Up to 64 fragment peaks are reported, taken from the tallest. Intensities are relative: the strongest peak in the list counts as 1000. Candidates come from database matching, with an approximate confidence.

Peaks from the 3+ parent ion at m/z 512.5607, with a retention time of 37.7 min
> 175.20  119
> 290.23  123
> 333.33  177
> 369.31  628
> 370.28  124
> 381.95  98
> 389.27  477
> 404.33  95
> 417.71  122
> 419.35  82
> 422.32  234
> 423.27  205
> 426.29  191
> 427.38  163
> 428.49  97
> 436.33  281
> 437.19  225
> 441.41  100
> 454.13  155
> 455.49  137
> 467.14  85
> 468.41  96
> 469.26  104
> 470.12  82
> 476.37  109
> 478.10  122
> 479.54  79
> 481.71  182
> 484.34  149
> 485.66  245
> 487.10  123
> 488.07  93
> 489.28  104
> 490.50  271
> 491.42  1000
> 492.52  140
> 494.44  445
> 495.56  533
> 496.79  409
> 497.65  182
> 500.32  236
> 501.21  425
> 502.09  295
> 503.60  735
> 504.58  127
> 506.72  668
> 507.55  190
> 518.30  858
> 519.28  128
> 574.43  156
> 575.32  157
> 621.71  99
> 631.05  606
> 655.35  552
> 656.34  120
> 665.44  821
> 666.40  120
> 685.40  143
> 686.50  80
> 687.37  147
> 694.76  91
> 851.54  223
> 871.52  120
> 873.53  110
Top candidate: M[+15.9949]QSHGQWFEVDR
Confidence: 99%
Modifications: oxidation on M1; Chemical formula: C66H94N20O21S; Theoretical neutral mass: 1534.6623 Da; Intensity explained: 36%; Bonds covered: 9 of 11; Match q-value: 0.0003; Protein match: Copine-4 (Cpne4, Q8BLR2); Species: Mus musculus
Ion assignments: y(1) 175.20 | y(2) 290.23 | y(3) 389.27 | y(4) 518.30 | y(5) 665.44 | y(6) 851.54 | y(6)^2+ 426.29 | y(7)^2+ 490.50 | y(10)^2+ 631.05 | b(4) 500.32 | b(6) 685.40 | b(7) 871.52 | b(7)^2+ 436.33 | b(9)^2+ 574.43 | prec-H2O^3+ 506.72 | y(4) isotope 519.28 | y(5) isotope 666.40 | b(6) isotope 686.50

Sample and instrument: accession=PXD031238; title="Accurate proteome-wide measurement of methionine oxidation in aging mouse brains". The sample was sourced from Mus musculus. Cortex lysed in SDS/TEAB, oxidized with 18O or 16O H2O2, reduced, alkylated, S-trap trypsin digest; light/heavy titration mixes, high-pH C18 spin fractionation; nanoLC C18 on Orbitrap Fusion Lumos, DDA with ion-trap CID MS2. Proteolytic enzyme: trypsin. Instrument: Orbitrap Fusion Lumos; fragmentation: CID. Low-resolution MS/MS; allow 0.5 m/z on fragment masses.